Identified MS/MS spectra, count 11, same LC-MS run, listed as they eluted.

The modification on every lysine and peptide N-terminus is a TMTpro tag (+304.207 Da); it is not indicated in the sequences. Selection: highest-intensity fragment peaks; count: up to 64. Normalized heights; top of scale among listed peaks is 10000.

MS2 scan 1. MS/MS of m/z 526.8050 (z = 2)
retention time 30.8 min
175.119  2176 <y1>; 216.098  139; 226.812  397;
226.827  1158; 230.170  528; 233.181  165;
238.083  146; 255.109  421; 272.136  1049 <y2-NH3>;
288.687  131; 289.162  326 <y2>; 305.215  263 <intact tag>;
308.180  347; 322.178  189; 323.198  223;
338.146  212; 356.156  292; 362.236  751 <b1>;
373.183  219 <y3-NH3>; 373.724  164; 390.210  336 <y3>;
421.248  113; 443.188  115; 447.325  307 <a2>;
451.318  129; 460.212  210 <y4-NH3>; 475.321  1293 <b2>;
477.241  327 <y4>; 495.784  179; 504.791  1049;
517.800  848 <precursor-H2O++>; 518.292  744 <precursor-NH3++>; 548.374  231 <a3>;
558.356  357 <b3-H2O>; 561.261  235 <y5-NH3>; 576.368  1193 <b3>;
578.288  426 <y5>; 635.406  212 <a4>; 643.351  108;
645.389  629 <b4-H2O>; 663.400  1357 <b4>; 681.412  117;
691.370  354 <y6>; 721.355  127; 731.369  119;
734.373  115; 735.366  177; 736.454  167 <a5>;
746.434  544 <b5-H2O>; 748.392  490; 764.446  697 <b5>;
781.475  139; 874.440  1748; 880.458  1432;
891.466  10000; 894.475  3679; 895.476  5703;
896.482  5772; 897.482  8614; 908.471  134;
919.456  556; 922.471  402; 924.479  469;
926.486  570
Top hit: GLTSTNR
Conf.: firm, 99%

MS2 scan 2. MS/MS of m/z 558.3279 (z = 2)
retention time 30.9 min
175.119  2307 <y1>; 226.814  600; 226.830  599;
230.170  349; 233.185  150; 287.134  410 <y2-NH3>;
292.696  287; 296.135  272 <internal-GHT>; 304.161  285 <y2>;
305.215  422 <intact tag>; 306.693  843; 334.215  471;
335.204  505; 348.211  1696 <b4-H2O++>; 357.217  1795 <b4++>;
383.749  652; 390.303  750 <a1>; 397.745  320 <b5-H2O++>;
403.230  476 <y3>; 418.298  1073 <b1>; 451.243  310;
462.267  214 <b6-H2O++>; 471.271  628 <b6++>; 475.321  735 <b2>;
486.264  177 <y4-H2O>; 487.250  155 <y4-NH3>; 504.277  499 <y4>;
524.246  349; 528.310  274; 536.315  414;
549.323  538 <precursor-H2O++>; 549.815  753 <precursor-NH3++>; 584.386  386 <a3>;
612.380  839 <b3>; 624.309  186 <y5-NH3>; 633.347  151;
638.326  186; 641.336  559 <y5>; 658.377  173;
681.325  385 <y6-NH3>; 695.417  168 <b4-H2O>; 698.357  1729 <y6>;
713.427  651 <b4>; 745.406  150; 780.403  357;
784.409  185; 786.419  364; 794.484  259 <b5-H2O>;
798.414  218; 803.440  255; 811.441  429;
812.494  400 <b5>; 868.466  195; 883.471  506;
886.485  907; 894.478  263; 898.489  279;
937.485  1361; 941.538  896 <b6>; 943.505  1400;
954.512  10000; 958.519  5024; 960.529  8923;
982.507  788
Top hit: IGHTVER
Conf.: firm, 99%

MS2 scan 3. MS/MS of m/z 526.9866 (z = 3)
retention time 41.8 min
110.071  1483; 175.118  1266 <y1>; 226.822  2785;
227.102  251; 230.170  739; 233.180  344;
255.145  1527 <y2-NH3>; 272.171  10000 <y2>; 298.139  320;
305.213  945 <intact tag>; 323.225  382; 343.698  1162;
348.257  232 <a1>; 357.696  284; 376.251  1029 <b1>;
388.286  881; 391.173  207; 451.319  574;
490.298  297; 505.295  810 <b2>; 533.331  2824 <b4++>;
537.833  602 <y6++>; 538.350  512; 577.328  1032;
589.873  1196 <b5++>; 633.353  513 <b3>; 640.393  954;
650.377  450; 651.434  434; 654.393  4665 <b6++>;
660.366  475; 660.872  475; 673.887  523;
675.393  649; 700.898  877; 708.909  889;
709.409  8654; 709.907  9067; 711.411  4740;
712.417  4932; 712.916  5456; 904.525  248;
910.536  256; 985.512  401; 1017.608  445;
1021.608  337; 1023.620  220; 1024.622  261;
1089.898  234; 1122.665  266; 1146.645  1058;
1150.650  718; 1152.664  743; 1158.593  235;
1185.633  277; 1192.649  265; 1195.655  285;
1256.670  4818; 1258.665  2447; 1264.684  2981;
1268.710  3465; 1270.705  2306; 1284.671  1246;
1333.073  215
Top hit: AEQKLEPR
Conf.: firm, 99%

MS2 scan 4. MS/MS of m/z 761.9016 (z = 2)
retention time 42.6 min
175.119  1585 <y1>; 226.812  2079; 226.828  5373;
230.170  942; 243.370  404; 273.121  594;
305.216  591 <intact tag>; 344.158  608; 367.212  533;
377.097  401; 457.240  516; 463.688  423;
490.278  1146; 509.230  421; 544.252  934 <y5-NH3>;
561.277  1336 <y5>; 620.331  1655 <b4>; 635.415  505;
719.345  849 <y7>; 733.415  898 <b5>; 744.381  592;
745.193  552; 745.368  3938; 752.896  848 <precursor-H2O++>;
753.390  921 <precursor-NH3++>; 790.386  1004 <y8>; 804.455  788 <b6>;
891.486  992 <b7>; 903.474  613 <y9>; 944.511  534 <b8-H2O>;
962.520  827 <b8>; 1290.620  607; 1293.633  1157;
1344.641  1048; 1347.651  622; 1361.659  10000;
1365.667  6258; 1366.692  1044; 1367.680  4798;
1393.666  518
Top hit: GSGNIASAPAMSR
Conf.: firm, 99%

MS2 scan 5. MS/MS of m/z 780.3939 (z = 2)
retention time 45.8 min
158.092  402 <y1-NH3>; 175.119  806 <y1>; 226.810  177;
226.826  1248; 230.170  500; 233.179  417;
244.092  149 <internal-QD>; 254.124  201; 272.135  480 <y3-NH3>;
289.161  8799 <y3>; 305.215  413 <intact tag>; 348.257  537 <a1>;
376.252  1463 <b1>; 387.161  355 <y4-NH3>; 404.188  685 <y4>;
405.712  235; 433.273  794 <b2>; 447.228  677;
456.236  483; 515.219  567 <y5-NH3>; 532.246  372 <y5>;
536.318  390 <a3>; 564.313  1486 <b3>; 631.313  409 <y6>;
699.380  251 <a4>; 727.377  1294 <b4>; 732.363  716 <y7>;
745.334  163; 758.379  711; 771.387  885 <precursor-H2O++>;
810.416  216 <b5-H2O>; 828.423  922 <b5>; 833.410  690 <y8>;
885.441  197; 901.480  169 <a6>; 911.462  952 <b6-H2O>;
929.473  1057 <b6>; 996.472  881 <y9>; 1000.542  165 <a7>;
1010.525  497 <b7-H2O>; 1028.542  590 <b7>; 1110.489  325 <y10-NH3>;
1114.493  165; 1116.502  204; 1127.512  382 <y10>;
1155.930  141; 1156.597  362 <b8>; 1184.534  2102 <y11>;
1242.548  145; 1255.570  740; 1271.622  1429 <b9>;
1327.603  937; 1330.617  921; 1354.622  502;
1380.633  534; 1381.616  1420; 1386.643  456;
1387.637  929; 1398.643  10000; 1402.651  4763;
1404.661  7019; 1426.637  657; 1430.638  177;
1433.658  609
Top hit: AGMYTTVQDGGR
Conf.: firm, 99%

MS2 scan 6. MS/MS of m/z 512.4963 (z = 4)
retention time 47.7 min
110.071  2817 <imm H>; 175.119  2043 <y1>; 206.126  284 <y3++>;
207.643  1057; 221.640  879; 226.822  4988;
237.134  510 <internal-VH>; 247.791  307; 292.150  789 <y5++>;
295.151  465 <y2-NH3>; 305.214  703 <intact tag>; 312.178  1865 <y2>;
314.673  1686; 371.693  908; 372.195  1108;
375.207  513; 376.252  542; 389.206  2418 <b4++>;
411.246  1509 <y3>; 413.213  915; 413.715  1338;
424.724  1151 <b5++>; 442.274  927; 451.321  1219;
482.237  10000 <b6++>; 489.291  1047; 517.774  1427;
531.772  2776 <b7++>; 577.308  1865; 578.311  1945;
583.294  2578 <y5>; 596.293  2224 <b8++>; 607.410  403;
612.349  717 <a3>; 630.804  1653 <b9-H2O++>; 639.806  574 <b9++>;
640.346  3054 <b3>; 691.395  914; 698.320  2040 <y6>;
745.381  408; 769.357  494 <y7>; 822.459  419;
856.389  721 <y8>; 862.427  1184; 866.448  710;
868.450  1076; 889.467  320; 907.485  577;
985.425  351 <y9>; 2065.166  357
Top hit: FGMHADVESADGDVHR
Conf.: firm, 99%

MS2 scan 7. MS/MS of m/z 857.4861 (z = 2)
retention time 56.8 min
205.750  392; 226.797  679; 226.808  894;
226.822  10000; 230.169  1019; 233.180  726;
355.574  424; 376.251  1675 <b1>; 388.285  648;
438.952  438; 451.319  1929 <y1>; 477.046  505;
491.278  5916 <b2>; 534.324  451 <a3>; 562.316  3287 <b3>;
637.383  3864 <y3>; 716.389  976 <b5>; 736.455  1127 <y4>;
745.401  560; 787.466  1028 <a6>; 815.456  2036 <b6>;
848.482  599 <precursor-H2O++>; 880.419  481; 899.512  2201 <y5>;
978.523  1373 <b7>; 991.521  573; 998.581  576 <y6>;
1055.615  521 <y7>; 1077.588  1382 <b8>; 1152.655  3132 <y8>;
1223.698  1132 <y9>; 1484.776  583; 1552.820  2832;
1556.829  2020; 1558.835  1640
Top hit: ADAPGVYVGEK
Conf.: firm, 99%

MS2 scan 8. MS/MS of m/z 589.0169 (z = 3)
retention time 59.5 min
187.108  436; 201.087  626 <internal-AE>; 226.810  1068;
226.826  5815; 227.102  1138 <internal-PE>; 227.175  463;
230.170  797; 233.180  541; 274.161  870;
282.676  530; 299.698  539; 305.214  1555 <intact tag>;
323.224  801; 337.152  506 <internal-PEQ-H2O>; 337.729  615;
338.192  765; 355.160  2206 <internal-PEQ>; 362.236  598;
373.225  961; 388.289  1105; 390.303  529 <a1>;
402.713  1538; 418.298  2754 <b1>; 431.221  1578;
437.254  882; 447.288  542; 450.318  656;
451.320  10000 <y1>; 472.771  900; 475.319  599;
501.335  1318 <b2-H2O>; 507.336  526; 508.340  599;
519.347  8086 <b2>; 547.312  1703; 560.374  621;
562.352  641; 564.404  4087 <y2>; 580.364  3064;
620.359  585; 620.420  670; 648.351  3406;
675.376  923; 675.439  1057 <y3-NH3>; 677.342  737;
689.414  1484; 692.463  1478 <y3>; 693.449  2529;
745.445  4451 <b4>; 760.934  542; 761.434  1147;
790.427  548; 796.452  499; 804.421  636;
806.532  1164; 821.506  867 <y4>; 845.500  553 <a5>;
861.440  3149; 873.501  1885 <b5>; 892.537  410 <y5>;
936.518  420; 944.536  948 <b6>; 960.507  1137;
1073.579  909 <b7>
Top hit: LTPEQAEQIK
Conf.: firm, 99%

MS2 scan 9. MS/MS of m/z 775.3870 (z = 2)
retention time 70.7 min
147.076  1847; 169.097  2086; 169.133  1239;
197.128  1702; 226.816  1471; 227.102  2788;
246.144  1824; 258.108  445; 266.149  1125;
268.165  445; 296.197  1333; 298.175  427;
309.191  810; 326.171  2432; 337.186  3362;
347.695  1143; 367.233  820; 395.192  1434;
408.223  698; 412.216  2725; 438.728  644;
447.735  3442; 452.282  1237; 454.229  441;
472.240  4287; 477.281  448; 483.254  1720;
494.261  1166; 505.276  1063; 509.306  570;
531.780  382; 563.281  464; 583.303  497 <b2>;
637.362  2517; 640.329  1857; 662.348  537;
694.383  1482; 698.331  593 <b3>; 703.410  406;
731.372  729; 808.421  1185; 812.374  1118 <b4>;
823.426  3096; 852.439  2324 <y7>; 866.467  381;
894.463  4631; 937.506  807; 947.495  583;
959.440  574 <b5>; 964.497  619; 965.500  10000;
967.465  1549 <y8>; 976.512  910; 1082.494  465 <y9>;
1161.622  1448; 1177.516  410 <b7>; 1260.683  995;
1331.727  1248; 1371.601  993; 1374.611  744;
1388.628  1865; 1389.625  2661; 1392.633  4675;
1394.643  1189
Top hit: YDDNFMSVVR
Conf.: good, 90%

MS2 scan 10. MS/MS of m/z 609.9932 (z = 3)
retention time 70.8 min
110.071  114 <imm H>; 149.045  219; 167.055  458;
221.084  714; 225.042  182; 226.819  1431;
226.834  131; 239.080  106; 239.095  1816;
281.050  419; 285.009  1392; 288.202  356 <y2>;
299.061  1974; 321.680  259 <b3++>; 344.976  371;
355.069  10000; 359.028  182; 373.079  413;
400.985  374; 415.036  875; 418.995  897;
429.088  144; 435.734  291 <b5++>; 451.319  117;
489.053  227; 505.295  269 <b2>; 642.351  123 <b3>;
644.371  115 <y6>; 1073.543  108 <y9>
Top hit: AEHIDWQAIGDIR
Conf.: good, 90%

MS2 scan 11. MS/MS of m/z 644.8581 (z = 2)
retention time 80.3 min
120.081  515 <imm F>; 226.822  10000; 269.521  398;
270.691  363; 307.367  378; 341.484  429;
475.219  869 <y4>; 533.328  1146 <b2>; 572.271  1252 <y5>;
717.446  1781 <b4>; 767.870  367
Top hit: EVLAPPPFD
Conf.: good, 90%

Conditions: Protease used: trypsin. MS used: Orbitrap Fusion Lumos.